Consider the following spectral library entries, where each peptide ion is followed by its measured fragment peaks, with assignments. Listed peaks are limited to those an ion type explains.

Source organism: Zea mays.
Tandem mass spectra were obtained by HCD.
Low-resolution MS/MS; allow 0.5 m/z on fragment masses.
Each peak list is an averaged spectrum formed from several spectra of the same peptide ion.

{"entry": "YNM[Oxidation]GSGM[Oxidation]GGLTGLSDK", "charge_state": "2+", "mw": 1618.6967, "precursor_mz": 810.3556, "mass": [1196.67,1195.55,1138.59,1052.52,1051.48,848.48,847.53,728.97,671.72,520.22,519.20,501.24,425.09,349.06,278.04,262.12,260.96,147.09,129.13], "i": [18.8,54.4,25.1,27.1,44.0,34.7,89.4,24.5,49.2,21.9,100.0,23.2,32.0,74.6,38.5,45.4,30.3,30.6,34.2], "label": ["y13+ iso1","y13+","y12+","y11+ iso1","y11+","y9+ iso1","y9+","y15++","y14++","y5+ iso1","y5+","y5-H2O+","b3+","y3+","b2+","y2+","b2-NH3+","y1+","y1-H2O+"]}
Match probability: 0.99

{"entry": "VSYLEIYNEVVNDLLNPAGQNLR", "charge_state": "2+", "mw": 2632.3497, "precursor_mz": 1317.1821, "mass": [1766.03,1522.93,1423.84,1325.81,1324.83,1210.73,1111.69,1096.72,1095.72,982.65,870.51,869.52,756.53,755.52,738.53,705.46,592.42,588.45,587.44,570.31,332.28,175.21], "i": [12.0,16.5,29.2,28.6,34.8,28.9,12.3,17.7,22.2,20.1,21.7,48.9,39.3,100.0,11.8,12.2,18.0,12.5,28.4,12.8,13.4,13.4], "label": ["y16+","y14+","y13+ or b12+","y12+ iso1","y12+","b10+ or y11+","b9+","y10+ iso1","y10+","y9+ or b8+","y8+ iso1","y8+","y7+ iso1","y7+","y7-NH3+","b6+","b5+","y5+ iso1","y5+","y5-NH3+","b3-H2O+","y1+"]}
Match probability: 0.99

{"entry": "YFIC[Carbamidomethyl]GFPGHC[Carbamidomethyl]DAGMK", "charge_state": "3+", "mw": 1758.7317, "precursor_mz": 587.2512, "mass": [1177.56,1176.56,1119.57,973.48,972.52,876.45,875.47,819.44,818.46,725.60,682.38,681.39,668.87,568.34,567.29,560.49,521.41,486.93,438.38,409.87,407.29,406.34,335.26,311.20,283.23,278.22,147.18,136.05], "i": [7.0,12.1,3.5,35.4,87.2,4.6,14.2,3.7,11.1,11.7,4.6,15.6,18.9,3.2,14.0,7.2,5.8,47.3,3.8,9.5,3.3,19.4,5.5,29.5,84.6,3.2,12.2,100.0], "label": ["y11+ iso1","y11+","y10+","y9+ iso1","y9+","y8+ iso1","y8+","y7+ iso1","y7+","y13++","y6+ iso1","y6+","y12++ or b11-H2O++","b4-NH3+ iso1","b4-NH3+","y10++","y5+","y9++","y8++","y7++","y4+ iso1","y4+","y3+","b2+","a2+","y2+","y1+","Imm-Y"]}
Match probability: 0.99

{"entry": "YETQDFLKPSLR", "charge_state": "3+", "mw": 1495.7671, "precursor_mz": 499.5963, "mass": [976.63,975.68,861.53,860.61,714.50,713.56,667.53,658.66,603.02,601.49,600.45,552.47,488.41,473.29,472.31,430.93,376.26,375.21,293.18,265.13,175.07,157.21,135.96], "i": [8.6,25.5,6.3,16.1,5.1,21.1,11.0,12.0,36.8,6.7,28.1,6.6,7.7,11.7,61.9,9.8,5.5,5.3,11.7,24.3,11.5,3.9,100.0], "label": ["y8+ iso1","y8+","y7+ iso1","y7+","y6+ iso1","y6+","y11++","y11-H2O++","y10++","y5+ iso1","y5+","y9++","y8++","y4+ iso1","y4+","y7++","b3-H2O+","y3+","b2+","a2+","y1+","y1-H2O+","Imm-Y"]}
Match probability: 0.99

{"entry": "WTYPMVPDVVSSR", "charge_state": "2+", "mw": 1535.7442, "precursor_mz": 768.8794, "mass": [1275.74,1249.69,1087.64,1086.65,989.65,858.56,759.49,548.57,547.40,433.33,288.22,270.20,262.14,260.17,245.20,175.11,157.10,135.99], "i": [14.9,16.3,40.3,100.0,16.4,16.5,81.6,10.9,29.4,12.7,16.5,29.6,14.5,12.7,11.5,18.3,12.3,59.4], "label": ["b11+","y11+","y10+ iso1","y10+","y9+","y8+","y7+","y5+ iso1","y5+","b3-H2O+","b2+","b2-H2O+","y2+","a2+","y2-NH3+","y1+","y1-H2O+","Imm-Y"]}
Match probability: 0.99